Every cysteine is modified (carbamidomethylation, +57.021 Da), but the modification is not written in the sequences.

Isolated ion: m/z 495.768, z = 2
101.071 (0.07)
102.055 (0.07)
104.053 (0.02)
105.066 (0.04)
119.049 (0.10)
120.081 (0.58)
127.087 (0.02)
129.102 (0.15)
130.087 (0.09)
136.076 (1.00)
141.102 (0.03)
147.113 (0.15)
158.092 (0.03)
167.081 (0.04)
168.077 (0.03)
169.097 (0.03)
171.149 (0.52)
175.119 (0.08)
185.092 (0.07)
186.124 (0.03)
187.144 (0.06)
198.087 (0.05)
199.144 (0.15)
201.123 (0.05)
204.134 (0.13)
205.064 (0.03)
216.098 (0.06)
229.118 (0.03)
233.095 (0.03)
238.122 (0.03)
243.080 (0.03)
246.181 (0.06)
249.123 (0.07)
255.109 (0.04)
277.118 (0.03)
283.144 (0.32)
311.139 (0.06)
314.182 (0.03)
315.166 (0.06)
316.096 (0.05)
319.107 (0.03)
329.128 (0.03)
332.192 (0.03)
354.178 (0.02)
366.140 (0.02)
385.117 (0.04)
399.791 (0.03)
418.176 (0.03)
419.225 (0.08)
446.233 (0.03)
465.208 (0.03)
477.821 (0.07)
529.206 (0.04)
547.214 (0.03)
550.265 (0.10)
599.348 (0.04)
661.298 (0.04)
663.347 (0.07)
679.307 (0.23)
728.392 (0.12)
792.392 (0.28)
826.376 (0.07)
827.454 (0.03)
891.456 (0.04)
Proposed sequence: VVEGM[Oxidation]NVVK (confidence 0.99)
Modifications: oxidation on M5 | Molecular formula: C42H75N11O14S | Intensity explained: 31% | Cleavages seen: 5 of 8 | Precursor neutral mass: 989.521 Da | Residues whose order the peaks leave open: G4-V7
Marked peaks: 102.055 (E immonium) | 104.053 (M immonium) | 129.102 (y1-H2O) | 130.087 (y1-NH3) | 147.113 (y1) | 171.149 (a2) | 199.144 (b2) | 246.181 (y2) | 319.107 (int(GM[Oxidation]N)) | 418.176 (int(GM[Oxidation]NV)) | 446.233 (y8++) | 599.348 (y6-CH4SO) | 663.347 (y6) | 728.392 (y7-CH4SO) | 792.392 (y7) | 891.456 (y8)
Likely co-fragmented peptide: YFEMSQGK [z=2] - 204.134 (y2) | 311.139 (b2) | 332.192 (y3) | 419.225 (y4) | 550.265 (y5) | 679.307 (y6) | 826.376 (y7)

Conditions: The biological material was derived from Brugia malayi. The sample: material: whole worms; time: adult male; treatment: PNGase F deglycosylation in 18O water; extract: total tryptic peptides (no enrichment). Enzyme: trypsin. Instrument for these spectra: Q Exactive.